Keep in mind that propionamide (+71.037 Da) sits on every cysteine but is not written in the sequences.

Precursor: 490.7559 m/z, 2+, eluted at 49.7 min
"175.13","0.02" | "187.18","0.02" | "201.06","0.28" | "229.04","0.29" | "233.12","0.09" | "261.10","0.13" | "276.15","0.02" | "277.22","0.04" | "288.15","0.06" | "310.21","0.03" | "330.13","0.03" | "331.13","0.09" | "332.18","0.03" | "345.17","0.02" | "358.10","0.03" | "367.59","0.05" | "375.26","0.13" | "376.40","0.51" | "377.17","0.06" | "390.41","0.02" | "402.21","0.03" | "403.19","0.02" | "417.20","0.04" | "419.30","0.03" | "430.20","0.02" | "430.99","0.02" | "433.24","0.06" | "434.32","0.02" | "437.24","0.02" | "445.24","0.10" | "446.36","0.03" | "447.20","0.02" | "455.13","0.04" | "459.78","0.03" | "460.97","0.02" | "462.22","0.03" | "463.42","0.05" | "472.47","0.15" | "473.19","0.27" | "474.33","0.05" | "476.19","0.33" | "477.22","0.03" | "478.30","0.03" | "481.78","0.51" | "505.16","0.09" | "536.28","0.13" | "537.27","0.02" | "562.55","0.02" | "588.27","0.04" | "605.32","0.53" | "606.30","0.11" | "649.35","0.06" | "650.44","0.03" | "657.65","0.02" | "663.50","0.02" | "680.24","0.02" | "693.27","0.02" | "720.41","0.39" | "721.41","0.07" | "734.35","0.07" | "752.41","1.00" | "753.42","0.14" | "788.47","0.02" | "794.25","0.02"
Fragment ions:
175.13  y_1 +R
288.15  y_2 +L
375.26  y_3 +S
476.19  y_4 +T
605.32  y_5 +E
752.41  y_6 +F
229.04  b_2 +DL
505.16  b_4 +FE
606.30  b_5 +T
693.27  b_6 +S
734.35  y_6-H2O
788.47  b_7-H2O
201.06  a_2
481.78  prec-H2O++
753.42  y_6 isotope
Best hit: DLFETSLR - 99%
Modified residues: none
Elemental formula: C43H69N11O15
Monoisotopic mass: 979.4975 Da
Cleavages seen: 6 of 7
Neutral mass: 979.497 Da
Order not fixed by the main ion series: D1-L2

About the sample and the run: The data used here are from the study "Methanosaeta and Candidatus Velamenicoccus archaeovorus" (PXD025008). Recorded for this sample: run type: fraction series; organism: Methanosaeta and Candidatus Velamenicoccus archaeovorus (enrichment culture); material: cells; medium: methanogenic medium with limonene as carbon source; fraction: gel slice 01. The peptides result from digestion with trypsin. Fragmentation by CID; spectra measured on LTQ Orbitrap Velos. Fragment m/z values are accurate only to about 0.5.